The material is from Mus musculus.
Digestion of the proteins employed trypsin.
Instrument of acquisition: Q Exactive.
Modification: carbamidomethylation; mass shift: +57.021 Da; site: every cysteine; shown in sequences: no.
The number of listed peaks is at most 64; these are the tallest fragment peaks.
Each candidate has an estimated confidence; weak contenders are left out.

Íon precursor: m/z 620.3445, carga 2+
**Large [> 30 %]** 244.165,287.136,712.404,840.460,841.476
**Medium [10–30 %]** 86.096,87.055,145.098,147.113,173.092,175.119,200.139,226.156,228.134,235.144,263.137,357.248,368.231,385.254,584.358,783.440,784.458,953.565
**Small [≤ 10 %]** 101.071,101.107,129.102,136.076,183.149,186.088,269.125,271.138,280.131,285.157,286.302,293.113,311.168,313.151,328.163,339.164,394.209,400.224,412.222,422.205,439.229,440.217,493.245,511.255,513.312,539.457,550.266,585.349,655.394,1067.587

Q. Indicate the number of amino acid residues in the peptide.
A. Residues: 13.

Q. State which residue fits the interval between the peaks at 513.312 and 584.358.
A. Gap 71.046: alanine (A), residue mass 71.037.

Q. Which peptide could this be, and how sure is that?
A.
1. TANLGAGAAQPLR, probability 0.99

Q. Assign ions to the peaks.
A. 840.460 [y9], 712.404 [y7], 287.136 [b3], 783.440 [y8], 87.055 [imm. N], 173.092 [b2], 385.254 [y3], 145.098 [a2], 953.565 [y10], 368.231 [y3-NH3], 584.358 [y5], 200.139 [internal NL-CO], 175.119 [y1], 228.134 [internal NL], 86.096 [imm. L/I], 655.394 [y6], 1067.587 [y11], 186.088 [internal AN], 513.312 [y4], 285.157 [internal NLG], 101.071 [imm. Q], 400.224 [b4], 440.217 [b5-NH3], 511.255 [b6-NH3], 328.163 [internal GAAQ], 439.229 [b5-H2O], 269.125 [b3-H2O], 412.222 [y9-NH3++], 271.138 [internal AAQ]

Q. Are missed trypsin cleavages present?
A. Zero missed sites.

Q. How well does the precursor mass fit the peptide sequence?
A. The error is +1.1 ppm, given a calculated m/z of 620.3438.